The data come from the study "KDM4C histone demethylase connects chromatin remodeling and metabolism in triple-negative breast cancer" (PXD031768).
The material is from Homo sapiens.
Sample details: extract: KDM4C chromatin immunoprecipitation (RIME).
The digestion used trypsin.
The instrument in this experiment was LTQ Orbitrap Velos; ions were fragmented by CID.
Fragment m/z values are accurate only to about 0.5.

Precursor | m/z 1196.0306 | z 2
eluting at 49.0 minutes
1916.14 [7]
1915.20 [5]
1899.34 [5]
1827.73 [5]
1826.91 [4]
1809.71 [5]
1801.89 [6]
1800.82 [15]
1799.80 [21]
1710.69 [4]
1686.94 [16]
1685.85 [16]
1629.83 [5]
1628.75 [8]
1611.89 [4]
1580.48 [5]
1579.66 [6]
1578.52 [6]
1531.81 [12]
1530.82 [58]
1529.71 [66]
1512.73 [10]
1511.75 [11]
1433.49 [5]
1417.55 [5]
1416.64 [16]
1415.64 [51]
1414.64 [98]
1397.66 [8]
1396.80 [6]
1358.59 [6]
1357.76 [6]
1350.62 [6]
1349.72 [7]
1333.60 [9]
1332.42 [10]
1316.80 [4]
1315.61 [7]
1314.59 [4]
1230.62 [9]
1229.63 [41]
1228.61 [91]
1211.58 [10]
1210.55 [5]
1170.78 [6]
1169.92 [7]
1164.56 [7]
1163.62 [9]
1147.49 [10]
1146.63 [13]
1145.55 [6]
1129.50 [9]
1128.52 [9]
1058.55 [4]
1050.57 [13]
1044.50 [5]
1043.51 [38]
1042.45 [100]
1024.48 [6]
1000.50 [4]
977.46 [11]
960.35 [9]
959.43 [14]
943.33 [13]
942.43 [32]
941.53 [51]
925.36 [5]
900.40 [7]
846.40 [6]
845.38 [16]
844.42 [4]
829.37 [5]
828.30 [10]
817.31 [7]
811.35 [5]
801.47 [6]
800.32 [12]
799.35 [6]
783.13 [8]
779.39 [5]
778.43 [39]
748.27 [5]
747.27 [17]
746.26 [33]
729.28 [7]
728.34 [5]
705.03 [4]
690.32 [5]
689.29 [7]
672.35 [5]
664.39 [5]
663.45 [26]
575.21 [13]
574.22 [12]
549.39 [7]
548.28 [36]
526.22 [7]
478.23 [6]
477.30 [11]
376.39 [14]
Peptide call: QYANDNGVDGEWTYDDATK(tmt), confident
Modifications: a TMT 6/10/11-plex tag on K19
Molecular formula: C100[13C]4H148N25[15N]O39
Calculated mass: 2390.0502 Da
Precursor mass error: -1.5 ppm
Share of listed intensity explained: 76%
Backbone bonds with an ion: 14 of 18
Species: Streptococcus sp.
Precursor neutral mass: 2390.047 Da
Order not shown by the fragments: Q1-Y2, A3-D5, A17-T18
Peaks accounted for: 376.39 is y(1); 477.30 is y(2) or b(4); 548.28 is y(3); 549.39 is y(3) isotope; 574.22 is b(5)-H2O; 575.21 is b(5)-NH3; 663.45 is y(4); 664.39 is y(4) isotope; 689.29 is b(6)-NH3; 746.26 is b(7)-NH3; 747.27 is b(7)-NH3 isotope; 778.43 is y(5); 779.39 is y(5) isotope; 844.42 is b(8)-H2O; 845.38 is b(8)-NH3; 846.40 is b(8)-NH3 isotope; 900.40 is y(14) 2+; 941.53 is y(6); 942.43 is y(6) isotope; 959.43 is b(9)-H2O; 977.46 is b(9); 1024.48 is y(7)-H2O; 1042.45 is y(7); 1043.51 is y(7) isotope; 1050.57 is y(17) 2+; 1145.55 is b(11)-H2O; 1163.62 is b(11); 1164.56 is b(11) isotope; 1210.55 is y(8)-H2O; 1211.58 is y(8)-NH3; 1228.61 is y(8); 1229.63 is y(8) isotope; 1357.76 is y(9); 1358.59 is y(9) isotope; 1396.80 is y(10)-H2O; 1397.66 is y(10)-NH3; 1414.64 is y(10); 1415.64 is y(10) isotope; 1433.49 is b(13)-NH3; 1511.75 is y(11)-H2O; 1512.73 is y(11)-H2O isotope; 1529.71 is y(11); 1530.82 is y(11) isotope; 1628.75 is y(12); 1629.83 is y(12) isotope; 1685.85 is y(13); 1686.94 is y(13) isotope; 1710.69 is b(15)-H2O; 1799.80 is y(14); 1800.82 is y(14) isotope